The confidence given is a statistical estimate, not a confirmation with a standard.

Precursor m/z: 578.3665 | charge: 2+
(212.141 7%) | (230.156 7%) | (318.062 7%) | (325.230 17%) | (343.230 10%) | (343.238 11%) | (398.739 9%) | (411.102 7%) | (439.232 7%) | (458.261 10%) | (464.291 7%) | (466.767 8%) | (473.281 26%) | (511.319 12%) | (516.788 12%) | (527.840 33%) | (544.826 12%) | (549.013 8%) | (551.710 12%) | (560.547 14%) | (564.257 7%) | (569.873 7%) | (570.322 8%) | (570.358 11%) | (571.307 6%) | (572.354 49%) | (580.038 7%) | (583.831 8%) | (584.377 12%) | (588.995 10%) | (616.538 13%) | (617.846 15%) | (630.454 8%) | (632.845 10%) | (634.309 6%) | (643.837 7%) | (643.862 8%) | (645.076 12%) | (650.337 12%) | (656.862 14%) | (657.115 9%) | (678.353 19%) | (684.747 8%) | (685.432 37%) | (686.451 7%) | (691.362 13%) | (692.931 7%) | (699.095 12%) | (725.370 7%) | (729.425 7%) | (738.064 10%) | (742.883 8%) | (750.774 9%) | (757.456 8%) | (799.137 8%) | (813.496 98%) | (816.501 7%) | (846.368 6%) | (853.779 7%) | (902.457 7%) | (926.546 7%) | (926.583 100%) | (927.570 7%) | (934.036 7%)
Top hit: TKLQLVQGIR [near certain, 99%]
Elemental formula: C51H94N16O14; Theoretical neutral mass: 1154.7135 Da; Error: +4.2 ppm; Matched intensity: 45%; Precursor neutral mass: 1154.718 Da
Peak assignments: 212.141: b2-H2O, 325.230: b3-H2O, 343.230: b3, 398.739: y7-NH3^2, 473.281: y4, 527.840: y9^2, 572.354: y5, 584.377: b5, 685.432: y6, 813.496: y7, 926.583: y8

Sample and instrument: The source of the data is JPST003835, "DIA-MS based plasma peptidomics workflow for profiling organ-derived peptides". Biological source: Mus musculus. The sample: material: liver; extract: endogenous peptide extract. Sample preparation did not include digestion with a protease. Measurements were performed with timsTOF HT as the instrument.